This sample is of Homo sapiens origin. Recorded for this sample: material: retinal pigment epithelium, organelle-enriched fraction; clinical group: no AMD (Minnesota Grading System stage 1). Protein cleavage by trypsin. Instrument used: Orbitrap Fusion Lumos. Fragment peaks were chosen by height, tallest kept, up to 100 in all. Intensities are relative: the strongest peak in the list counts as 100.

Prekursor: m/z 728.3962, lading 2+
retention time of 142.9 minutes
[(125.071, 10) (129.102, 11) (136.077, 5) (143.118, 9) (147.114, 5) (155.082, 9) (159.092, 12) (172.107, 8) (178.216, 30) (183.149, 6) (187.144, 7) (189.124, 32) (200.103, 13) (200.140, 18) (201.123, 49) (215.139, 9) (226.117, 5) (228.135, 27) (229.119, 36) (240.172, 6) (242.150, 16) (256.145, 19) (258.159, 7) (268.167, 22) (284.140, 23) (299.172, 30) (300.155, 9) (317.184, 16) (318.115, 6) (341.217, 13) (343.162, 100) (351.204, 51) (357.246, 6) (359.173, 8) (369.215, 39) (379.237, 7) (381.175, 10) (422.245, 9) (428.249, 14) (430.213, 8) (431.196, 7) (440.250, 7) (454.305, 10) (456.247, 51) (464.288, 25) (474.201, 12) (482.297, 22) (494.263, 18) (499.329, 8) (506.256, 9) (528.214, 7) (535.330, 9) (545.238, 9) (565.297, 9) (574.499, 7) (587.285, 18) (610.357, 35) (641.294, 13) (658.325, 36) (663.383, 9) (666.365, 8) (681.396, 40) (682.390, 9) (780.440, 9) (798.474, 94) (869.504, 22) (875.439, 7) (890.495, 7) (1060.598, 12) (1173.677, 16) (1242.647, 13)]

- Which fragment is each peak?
  189.124,y2
201.123,a2
226.117,internal APG
229.119,b2
268.167,internal PGL
299.172,y3-H2O
300.155,y3-NH3
317.184,y3
341.217,internal LNL
343.162,b3
359.173,internal NLM
369.215,internal PGLT
428.249,a4
430.213,internal NLMA
456.247,b4
482.297,internal PGLTI
587.285,b5
610.357,internal PGLTIQ
641.294,b6-NH3
658.325,b6
798.474,y8
869.504,y9

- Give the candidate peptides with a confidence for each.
  DLNLMAPGLTIQAV
Probability: 99%
Alternatives: none in contention

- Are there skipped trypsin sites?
  There are none.

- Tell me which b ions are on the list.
  b2, b3, b4, b5 and b6.